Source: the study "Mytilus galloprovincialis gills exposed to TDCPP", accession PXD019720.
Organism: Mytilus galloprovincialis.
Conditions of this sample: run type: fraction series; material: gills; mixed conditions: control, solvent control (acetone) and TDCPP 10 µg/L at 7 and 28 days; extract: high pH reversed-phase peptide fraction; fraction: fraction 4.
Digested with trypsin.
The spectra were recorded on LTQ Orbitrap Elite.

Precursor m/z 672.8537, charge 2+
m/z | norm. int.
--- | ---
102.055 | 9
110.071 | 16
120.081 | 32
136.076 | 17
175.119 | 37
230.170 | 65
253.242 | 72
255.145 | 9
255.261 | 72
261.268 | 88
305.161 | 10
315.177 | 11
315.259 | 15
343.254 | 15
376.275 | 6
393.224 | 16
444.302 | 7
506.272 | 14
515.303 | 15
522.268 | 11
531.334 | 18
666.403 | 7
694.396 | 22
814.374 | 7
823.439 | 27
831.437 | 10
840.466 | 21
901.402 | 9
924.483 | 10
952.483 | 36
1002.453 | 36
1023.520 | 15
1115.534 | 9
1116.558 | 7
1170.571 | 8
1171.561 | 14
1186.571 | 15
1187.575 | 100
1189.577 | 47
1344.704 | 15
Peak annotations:
m/z 102.06: imm E
m/z 120.08: imm F
m/z 136.08: imm Y
m/z 175.12: y1
m/z 230.17: intact tag
m/z 305.16: y2-17
m/z 315.26: a1
m/z 343.25: b1
m/z 393.22: y3
m/z 444.30: b2
m/z 522.27: y4
m/z 531.33: b3
m/z 666.40: a4
m/z 694.40: b4
m/z 814.37: y6
m/z 823.44: b5
m/z 901.40: y7
m/z 924.48: a6
m/z 952.48: b6
m/z 1002.45: y8
m/z 1023.52: b7
m/z 1344.70: parent
Rank 1: [+229.1629]-ITSYEEAFR, 99%
Mods: a TMT 6/10/11-plex tag on the N-terminus
Molecular formula: C58[13C]4H94N13[15N]O19
Calculated monoisotopic mass: 1343.6924 Da
Precursor mass error: +0.3 ppm
Intensity explained: 45%
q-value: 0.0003
Precursor neutral mass: 1343.693 Da